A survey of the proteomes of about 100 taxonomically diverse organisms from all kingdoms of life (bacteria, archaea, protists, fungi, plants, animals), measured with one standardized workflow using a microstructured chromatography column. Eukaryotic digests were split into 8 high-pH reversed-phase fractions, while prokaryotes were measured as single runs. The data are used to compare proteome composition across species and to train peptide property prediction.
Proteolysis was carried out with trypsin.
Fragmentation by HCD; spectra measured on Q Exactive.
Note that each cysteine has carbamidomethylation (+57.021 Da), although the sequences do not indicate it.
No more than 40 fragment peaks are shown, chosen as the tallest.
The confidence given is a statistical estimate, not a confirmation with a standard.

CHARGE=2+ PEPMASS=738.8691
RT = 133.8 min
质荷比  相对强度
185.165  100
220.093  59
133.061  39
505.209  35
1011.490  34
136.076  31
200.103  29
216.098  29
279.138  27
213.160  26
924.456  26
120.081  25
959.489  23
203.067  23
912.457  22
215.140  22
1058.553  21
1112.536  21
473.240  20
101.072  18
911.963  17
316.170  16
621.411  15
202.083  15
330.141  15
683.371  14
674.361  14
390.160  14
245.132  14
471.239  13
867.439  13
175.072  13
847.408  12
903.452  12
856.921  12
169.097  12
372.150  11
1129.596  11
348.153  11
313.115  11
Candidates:
  LPFLDSQTGVAQSN: 0.90
Modifications: none
Calculated monoisotopic mass: 1475.7256 Da
Precursor mass error: -1.3 ppm
Explained intensity: 31%
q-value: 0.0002
Precursor neutral mass: 1475.724 Da
Termini: one end was not made by the enzyme
Order taken from the database: L1-G9
Assigned peaks:
133.061,y_1
220.093,y_2
348.153,y_3
959.489,b_9
1058.553,b_10
1129.596,b_11
202.083,y_2-H2O
203.067,y_2-NH3
330.141,y_3-H2O
473.240,int. PFLD
101.072,Imm-Q
120.081,Imm-F